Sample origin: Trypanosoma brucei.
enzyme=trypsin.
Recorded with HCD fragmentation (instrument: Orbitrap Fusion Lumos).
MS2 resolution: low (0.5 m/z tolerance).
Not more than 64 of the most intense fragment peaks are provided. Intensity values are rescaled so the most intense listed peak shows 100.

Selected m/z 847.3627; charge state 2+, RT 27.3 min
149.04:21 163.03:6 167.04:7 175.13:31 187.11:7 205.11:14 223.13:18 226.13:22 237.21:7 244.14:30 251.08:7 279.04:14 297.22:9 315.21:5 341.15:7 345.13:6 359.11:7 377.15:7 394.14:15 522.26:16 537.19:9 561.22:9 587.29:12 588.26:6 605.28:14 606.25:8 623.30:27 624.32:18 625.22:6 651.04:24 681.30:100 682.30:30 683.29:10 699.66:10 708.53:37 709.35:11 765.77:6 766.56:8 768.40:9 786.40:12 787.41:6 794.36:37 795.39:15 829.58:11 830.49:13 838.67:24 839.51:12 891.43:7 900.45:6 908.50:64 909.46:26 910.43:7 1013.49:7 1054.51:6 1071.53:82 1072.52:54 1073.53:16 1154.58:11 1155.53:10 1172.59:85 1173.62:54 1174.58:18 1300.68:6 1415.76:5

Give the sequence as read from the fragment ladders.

The neutral mass calculated from the precursor m/z 847.3627 and charge 2+ is 1692.711 Da.

y-ion ladder, read starting at the C-terminus, from H2O plus a proton (19.018):
y1 175.13: +156.11 = R
y? 537.19: +362.06 = a stretch of undetermined residues
y? 624.32: +87.13 = S
y? 681.30: +56.98 = G
y? 794.36: +113.06 = L/I
y? 908.50: +114.14 = N
y? 1071.53: +163.03 = Y
y? 1172.59: +101.06 = T
y? 1415.76: +243.17 = possibly D + K/Q, or E + N, or G + W, or R + S (order not shown)
Remaining mass between the last y ion and MH+: 277.96 = possibly D + Y, or F + M, or M + M(+15.99) (order not shown)

b ladder from the N-terminus, baseline proton = 1.007:
b2 279.04: +278.03 = possibly D + Y, or F + M, or M + M(+15.99) (order not shown)
b3 394.14: +115.10 = D
b4 522.26: +128.12 = K/Q
b5 623.30: +101.04 = T
b6 786.40: +163.10 = Y
b7 900.45: +114.05 = N
b8 1013.49: +113.04 = L/I

Result: [gap 278.03]D(K/Q)TYNLGS[gap 362.06]R, incomplete where a mass is shown. Each L may be isoleucine.

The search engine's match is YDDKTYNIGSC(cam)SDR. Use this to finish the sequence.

278.03 Da is YD, whose residues add up to 278.090.
362.06 Da is C(cam)SD, whose residues add up to 362.090.
The whole peptide comes to 1692.705 Da, against 1692.711 measured.

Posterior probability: 99%
Fragment assignments:
- 175.13: y(1) +R
- 537.19: y(4) +C(cam)SD
- 624.32: y(5) +S
- 681.30: y(6) +G
- 794.36: y(7) +I
- 908.50: y(8) +N
- 1071.53: y(9) +Y
- 1172.59: y(10) +T
- 651.04: y(11)^2 +K
- 1415.76: y(12) +D
- 708.53: y(12)^2
- 765.77: y(13)^2 +D
- 279.04: b(2) +YD
- 394.14: b(3) +D
- 522.26: b(4) +K
- 623.30: b(5) +T
- 786.40: b(6) +Y
- 900.45: b(7) +N
- 1013.49: b(8) +I
- 359.11: y(3)-18
- 891.43: y(8)-17
- 1054.51: y(9)-17
- 1154.58: y(10)-18
- 605.28: b(5)-18
- 768.40: b(6)-18
- 251.08: a(2)
- 838.67: precursor-18^2
- 625.22: y(5) 13C
- 682.30: y(6) 13C
- 787.41: b(6) 13C
- 795.39: y(7) 13C
- 909.46: y(8) 13C
- 1072.52: y(9) 13C
- 1173.62: y(10) 13C